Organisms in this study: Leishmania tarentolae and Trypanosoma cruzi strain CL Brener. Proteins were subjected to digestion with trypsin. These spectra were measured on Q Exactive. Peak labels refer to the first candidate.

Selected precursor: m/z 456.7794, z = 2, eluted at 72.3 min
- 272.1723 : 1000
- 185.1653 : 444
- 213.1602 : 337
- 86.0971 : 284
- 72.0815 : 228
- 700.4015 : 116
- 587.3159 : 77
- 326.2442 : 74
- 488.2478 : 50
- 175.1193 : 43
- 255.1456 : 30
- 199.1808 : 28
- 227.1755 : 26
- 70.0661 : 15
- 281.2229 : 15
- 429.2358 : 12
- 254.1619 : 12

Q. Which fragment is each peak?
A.
m/z 272.1723: y2
m/z 185.1653: a2
m/z 213.1602: b2
m/z 86.0971: L/I immonium
m/z 72.0815: V immonium
m/z 700.4015: y6
m/z 587.3159: y5
m/z 326.2442: b3
m/z 488.2478: y4
m/z 175.1193: y1
m/z 255.1456: y2-NH3
m/z 199.1808: internal LL-CO
m/z 227.1755: internal LL
m/z 70.0661: P immonium
m/z 429.2358: internal LVTD
m/z 254.1619: y2-H2O

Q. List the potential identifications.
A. VLLVTDPR 0.99

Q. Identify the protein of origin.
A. Small ribosomal subunit protein uS2 (Tc00.1047053510425.19, Q4CQ63, Trypanosoma cruzi), residues 124 to 131 (other genes whose proteins hold it: 1).

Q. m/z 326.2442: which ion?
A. mz=326.2442; ion=b3; description=the first 3 residues (VLL), charge 1+

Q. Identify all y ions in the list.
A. y1, y2, y4, y5 and y6.

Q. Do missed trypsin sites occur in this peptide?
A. No site was missed.